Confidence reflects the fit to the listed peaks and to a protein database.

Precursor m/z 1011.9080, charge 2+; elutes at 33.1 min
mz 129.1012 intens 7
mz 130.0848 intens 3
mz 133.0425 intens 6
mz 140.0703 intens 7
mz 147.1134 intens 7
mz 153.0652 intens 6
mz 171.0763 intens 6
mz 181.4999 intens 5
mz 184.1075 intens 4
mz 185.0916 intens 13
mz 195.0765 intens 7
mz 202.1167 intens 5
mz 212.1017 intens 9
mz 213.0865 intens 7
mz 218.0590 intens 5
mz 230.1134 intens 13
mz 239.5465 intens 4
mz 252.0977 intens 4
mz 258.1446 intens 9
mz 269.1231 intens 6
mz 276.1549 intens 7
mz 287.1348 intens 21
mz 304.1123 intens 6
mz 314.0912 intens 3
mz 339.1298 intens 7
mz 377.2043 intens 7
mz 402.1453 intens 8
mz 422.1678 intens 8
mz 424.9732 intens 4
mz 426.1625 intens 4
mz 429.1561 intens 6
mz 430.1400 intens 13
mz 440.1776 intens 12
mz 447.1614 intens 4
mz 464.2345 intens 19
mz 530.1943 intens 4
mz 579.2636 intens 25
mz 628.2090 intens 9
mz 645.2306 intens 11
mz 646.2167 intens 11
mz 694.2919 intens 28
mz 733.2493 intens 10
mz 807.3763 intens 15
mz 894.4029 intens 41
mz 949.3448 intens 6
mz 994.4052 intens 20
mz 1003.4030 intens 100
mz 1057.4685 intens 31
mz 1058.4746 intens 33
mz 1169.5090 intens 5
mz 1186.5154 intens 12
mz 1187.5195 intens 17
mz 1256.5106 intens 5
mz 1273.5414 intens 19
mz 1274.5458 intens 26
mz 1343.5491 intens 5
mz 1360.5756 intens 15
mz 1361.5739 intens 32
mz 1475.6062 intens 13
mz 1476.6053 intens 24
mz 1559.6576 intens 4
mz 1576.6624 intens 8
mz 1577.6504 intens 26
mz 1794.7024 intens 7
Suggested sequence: QTGC[+57.0215]TDSSEYSLDDSTEK
Reliability: 99%
Formula: C79H123N21O39S; Calculated monoisotopic mass: 2021.8008 Da; Error: +0.3 ppm; Cleavages seen: 16 of 17; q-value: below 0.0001; Protein's organism: Pisum sativum
Ions assigned:
mz 129.1012 intens 7 "y(1)-H2O"
mz 130.0848 intens 3 "y(1)-NH3"
mz 133.0425 intens 6 "C(cam) immonium"
mz 140.0703 intens 7 "none"
mz 147.1134 intens 7 "y(1)"
mz 153.0652 intens 6 "none"
mz 171.0763 intens 6 "none"
mz 181.4999 intens 5 "none"
mz 184.1075 intens 4 "none"
mz 185.0916 intens 13 "none"
mz 195.0765 intens 7 "none"
mz 202.1167 intens 5 "a(2)"
mz 212.1017 intens 9 "b(2)-H2O"
mz 213.0865 intens 7 "b(2)-NH3"
mz 218.0590 intens 5 "internal GC[+57.0215]"
mz 230.1134 intens 13 "b(2)"
mz 239.5465 intens 4 "none"
mz 252.0977 intens 4 "none"
mz 258.1446 intens 9 "y(2)-H2O"
mz 269.1231 intens 6 "b(3)-H2O"
mz 276.1549 intens 7 "y(2)"
mz 287.1348 intens 21 "b(3)"
mz 304.1123 intens 6 "internal TDS"
mz 314.0912 intens 3 "none"
mz 339.1298 intens 7 "none"
mz 377.2043 intens 7 "y(3)"
mz 402.1453 intens 8 "none"
mz 422.1678 intens 8 "none"
mz 424.9732 intens 4 "none"
mz 426.1625 intens 4 "none"
mz 429.1561 intens 6 "b(4)-H2O"
mz 430.1400 intens 13 "b(4)-NH3"
mz 440.1776 intens 12 "none"
mz 447.1614 intens 4 "b(4)"
mz 464.2345 intens 19 "y(4)"
mz 530.1943 intens 4 "b(5)-H2O"
mz 579.2636 intens 25 "y(5)"
mz 628.2090 intens 9 "none"
mz 645.2306 intens 11 "b(6)-H2O"
mz 646.2167 intens 11 "b(6)-NH3"
mz 694.2919 intens 28 "y(6)"
mz 733.2493 intens 10 "b(7)-NH3"
mz 807.3763 intens 15 "y(7)"
mz 894.4029 intens 41 "y(8)"
mz 949.3448 intens 6 "none"
mz 994.4052 intens 20 "none"
mz 1003.4030 intens 100 "precursor-NH3^2"
mz 1057.4685 intens 31 "y(9)"
mz 1058.4746 intens 33 "y(9) iso1"
mz 1169.5090 intens 5 "none"
mz 1186.5154 intens 12 "y(10)"
mz 1187.5195 intens 17 "y(10) iso1"
mz 1256.5106 intens 5 "y(11)-NH3"
mz 1273.5414 intens 19 "y(11)"
mz 1274.5458 intens 26 "y(11) iso1"
mz 1343.5491 intens 5 "y(12)-NH3"
mz 1360.5756 intens 15 "y(12)"
mz 1361.5739 intens 32 "none"
mz 1475.6062 intens 13 "y(13)"
mz 1476.6053 intens 24 "none"
mz 1559.6576 intens 4 "none"
mz 1576.6624 intens 8 "y(14)"
mz 1577.6504 intens 26 "none"
mz 1794.7024 intens 7 "none"

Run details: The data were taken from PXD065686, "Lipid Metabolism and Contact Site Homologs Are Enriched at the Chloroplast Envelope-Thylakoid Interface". Sample from Lathyrus oleraceus. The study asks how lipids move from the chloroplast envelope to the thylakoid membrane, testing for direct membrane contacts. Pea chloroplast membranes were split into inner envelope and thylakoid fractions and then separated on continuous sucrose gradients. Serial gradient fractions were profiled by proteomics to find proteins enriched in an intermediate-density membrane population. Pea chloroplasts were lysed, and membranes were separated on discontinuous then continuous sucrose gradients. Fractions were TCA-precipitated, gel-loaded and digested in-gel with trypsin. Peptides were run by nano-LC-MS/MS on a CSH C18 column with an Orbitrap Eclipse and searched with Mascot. Conditions of this sample: material: chloroplast membrane fraction; extract: sucrose gradient membrane fraction, in-gel tryptic digest. The digestion used trypsin. Spectra were acquired on Orbitrap Eclipse.